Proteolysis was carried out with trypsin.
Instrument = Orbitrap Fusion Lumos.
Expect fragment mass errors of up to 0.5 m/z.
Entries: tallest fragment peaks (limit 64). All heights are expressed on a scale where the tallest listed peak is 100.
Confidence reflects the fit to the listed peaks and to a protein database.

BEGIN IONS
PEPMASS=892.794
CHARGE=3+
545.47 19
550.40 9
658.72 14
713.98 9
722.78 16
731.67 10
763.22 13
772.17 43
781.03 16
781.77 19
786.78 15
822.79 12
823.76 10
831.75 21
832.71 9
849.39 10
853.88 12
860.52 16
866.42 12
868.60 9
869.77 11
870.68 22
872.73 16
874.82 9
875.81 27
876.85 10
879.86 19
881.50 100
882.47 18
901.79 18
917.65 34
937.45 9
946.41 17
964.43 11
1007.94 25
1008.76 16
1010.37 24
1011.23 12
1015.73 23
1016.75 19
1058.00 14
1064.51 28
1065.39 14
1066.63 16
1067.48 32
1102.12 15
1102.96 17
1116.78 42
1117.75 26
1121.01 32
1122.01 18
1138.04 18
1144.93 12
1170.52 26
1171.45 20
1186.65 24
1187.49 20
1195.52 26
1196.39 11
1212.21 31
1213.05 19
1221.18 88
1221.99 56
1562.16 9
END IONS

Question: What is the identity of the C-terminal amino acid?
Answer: Arginine, symbol R.

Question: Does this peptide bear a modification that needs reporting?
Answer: None.

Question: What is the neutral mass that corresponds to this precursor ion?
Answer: 2675.360 Da, found by subtracting 1.00728 from the m/z and multiplying the difference by 3.

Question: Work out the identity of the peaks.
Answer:
m/z 545.47: y5
m/z 786.78: y7
m/z 901.79: y8
m/z 1015.73: y9
m/z 964.43: y17(2+)
m/z 1007.94: y18(2+)
m/z 1064.51: y19(2+)
m/z 1121.01: y20(2+)
m/z 1170.52: y21(2+)
m/z 550.40: b5
m/z 731.67: b13(2+)
m/z 831.75: b15(2+)
m/z 946.41: b17(2+)
m/z 1010.37: b18(2+)
m/z 1066.63: b19(2+)
m/z 1102.12: b20(2+)
m/z 1138.04: b21(2+)
m/z 1195.52: b22(2+)
m/z 822.79: b15-H2O(2+)
m/z 772.17: b14-H2O(2+) or y14-H2O(2+)
m/z 781.03: y14(2+) or b14(2+)
m/z 1116.78: y10 or b10
m/z 1016.75: y9 M+1

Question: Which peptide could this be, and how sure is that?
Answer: VHTVLISTQHDETVTNDQIAADLR
ID confidence: near certain

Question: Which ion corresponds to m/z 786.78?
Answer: mz=786.78; ion=y7; description=the last 7 residues (QIAADLR), charge 1+

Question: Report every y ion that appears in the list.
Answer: y5, y7, y8, y9, y17, y18, y19, y20 and y21.

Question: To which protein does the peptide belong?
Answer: S-adenosylmethionine synthase (SELMODRAFT_139062, D8QRE3), residues 188 to 211 (not unique: other genes encoding it, 2).